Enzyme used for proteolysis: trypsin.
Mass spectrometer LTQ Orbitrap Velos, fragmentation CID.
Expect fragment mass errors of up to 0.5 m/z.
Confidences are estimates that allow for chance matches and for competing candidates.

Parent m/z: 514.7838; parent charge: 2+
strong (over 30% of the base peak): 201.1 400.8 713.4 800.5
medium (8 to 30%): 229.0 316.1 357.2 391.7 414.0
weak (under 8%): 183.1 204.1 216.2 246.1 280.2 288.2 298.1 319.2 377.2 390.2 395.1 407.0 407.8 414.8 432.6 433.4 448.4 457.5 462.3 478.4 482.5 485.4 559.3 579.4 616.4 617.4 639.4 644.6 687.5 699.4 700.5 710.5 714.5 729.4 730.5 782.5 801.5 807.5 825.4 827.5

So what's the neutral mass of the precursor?
Computed: 1027.553 Da. Method: (m/z − 1.00728) × 2.

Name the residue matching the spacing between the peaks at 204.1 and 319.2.
Gap 115.1: aspartate (D), residue mass 115.0.

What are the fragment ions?
y2 +GK at 204.1, y3 +D at 319.2, y4 +A at 390.2, y6 +LL at 616.4, y7 +P at 713.4, y7^2 at 357.2, y8 +S at 800.5, y8^2 at 400.8, b2 +DI at 229.0, b3 +S at 316.1, b6 +PLL at 639.4, b7 +A at 710.5, y8-H2O at 782.5, y8-H2O^2 at 391.7, b3-H2O at 298.1, a2 at 201.1, a3 at 288.2, y6 isotope at 617.4, y7 isotope at 714.5, y8 isotope at 801.5

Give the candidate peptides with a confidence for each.
DISPLLADGK
Confidence in the match: 0.99